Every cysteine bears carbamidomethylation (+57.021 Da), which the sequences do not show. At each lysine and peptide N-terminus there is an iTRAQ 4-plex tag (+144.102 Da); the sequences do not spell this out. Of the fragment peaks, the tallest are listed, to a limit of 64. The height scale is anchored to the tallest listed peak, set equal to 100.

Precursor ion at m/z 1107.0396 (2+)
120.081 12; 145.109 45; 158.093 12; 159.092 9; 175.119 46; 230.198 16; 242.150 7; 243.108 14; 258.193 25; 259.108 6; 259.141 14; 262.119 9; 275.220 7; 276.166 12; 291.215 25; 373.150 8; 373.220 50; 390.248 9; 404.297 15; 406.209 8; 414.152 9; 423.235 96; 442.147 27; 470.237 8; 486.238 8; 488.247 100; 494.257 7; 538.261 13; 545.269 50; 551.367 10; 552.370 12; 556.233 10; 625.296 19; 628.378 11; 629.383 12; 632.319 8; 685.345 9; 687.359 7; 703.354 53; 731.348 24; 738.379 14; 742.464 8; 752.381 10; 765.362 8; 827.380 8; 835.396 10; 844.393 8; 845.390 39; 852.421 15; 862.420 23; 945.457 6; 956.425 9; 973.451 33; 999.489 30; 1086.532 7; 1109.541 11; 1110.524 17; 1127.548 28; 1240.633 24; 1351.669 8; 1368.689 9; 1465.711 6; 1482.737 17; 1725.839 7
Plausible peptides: {"LDDGWNQIQFNLSDFTR": "very strong, 99%"}
Monoisotopic mass: 2212.0671 Da; Precursor error: -1.1 ppm; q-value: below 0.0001; Source protein: Cilia- and flagella-associated protein 20 (Cfap20, Q8BTU1); Organism: Mus musculus; Precursor neutral mass: 2212.065 Da; Order taken from the database: none
What each peak is:
175.119,y1
276.166,y2
423.235,y3
538.261,y4
625.296,y5
738.379,y6
852.421,y7
999.489,y8
1127.548,y9
1240.633,y10
1368.689,y11
1482.737,y12
1725.839,y14
258.193,b1
373.220,b2
488.247,b3
545.269,b4
731.348,b5
845.390,b6
973.451,b7
1086.532,b8
158.093,y1-NH3
259.141,y2-NH3
406.209,y3-NH3
835.396,y7-NH3
1109.541,y9-H2O
1110.524,y9-NH3
1351.669,y11-NH3
1465.711,y12-NH3
470.237,b3-H2O
827.380,b6-H2O
956.425,b7-NH3
230.198,a1
703.354,a5
945.457,a7
242.150,QI internal
243.108,NQ internal
262.119,FN internal
120.081,immonium F
159.092,immonium W
145.109,tag ion

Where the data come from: The sample under study is from Mus musculus. Sample conditions: material: sperm; itraq mix: Cmtm4 knockout and wild type. Cleaved with trypsin. The data come from Q Exactive.